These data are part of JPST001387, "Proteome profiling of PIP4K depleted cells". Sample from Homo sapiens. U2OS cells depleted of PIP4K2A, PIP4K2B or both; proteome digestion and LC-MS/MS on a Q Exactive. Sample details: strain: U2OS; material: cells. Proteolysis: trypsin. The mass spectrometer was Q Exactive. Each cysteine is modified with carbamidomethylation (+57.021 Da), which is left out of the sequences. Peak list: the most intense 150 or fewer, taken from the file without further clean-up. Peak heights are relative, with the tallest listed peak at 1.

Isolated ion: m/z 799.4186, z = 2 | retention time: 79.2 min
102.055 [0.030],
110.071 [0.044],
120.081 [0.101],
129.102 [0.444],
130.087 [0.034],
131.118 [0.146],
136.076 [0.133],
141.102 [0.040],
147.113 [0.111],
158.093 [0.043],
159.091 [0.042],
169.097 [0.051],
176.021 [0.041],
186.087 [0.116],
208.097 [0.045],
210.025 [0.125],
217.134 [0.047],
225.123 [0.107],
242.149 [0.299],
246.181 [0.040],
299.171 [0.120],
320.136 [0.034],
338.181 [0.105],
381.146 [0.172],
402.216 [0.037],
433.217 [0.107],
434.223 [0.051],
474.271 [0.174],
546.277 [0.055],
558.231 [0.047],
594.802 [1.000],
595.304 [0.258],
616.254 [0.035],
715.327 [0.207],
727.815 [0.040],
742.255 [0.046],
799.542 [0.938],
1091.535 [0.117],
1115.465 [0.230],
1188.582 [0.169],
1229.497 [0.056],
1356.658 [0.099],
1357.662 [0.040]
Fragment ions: 594.802 y10++, 129.102 y1-H2O, 242.149 b2, 595.304 y10++ isotope, 715.327 PPEEYV internal, 474.271 y4, 1188.582 y10, 136.076 imm Y, 1091.535 y9, 147.113 y1, 225.123 b2-NH3, 1356.658 y12, 546.277 y9++, 169.097 PA internal, 1357.662 y12 isotope, 141.102 PA-CO internal, 246.181 y2, 130.087 y1-NH3, 102.055 imm E
Match: IQPAPPEEYVPMVK
How sure: highly likely
Chemical formula: C74H116N16O21S; Precursor error: +0.3 ppm; Intensity explained: 55%; Cleavages seen: 6 of 13; Protein match: Focal adhesion kinase 1 (PTK2, Q05397); Taxon: Homo sapiens; Order not fixed by the main ion series: I1-Q2, P3-A4, P6-V10, P11-M12